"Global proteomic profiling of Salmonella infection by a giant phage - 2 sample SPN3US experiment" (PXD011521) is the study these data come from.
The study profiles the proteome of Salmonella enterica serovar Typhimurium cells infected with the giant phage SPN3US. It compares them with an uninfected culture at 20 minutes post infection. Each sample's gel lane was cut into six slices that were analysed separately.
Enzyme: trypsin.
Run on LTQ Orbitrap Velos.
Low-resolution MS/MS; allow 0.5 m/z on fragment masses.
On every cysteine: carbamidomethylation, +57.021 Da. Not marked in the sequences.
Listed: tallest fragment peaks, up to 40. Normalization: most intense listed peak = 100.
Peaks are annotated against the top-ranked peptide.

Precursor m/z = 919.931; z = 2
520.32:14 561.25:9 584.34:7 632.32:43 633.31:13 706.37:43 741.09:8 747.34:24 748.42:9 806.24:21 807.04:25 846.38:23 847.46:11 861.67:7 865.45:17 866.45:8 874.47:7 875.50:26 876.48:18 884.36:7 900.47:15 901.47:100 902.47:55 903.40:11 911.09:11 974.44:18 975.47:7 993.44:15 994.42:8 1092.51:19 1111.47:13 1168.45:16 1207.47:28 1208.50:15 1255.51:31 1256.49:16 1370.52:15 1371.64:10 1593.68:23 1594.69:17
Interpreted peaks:
632.32,y(6)+
1255.51,y(12)+
1207.47,b(11)+
747.34,y(7)+
1593.68,b(15)+
846.38,y(8)+
806.24,y(15)++
1092.51,b(10)+
974.44,y(9)+
865.45,b(8)+
1168.45,y(11)+
1256.49,y(12)+ isotope
1370.52,y(13)+
993.44,b(9)+
1208.50,b(11)+ isotope
633.31,y(6)+ isotope
1111.47,y(10)+
847.46,y(8)+ isotope
911.09,p-H2O++
1371.64,y(13)+ isotope
561.25,y(5)+
748.42,y(7)+ isotope
994.42,b(9)+ isotope
866.45,b(8)+ isotope
584.34,b(5)+
Top hit: VQLQDSGHQVDAAEDAR (prob. 0.99)
Mods: none
Elemental formula: C74H119N25O30
Theoretical neutral mass: 1837.8555 Da
Matched intensity: 54%
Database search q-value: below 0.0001
Residues whose order the peaks leave open: V1-Q2, L3-Q4, A13-D15, A16-R17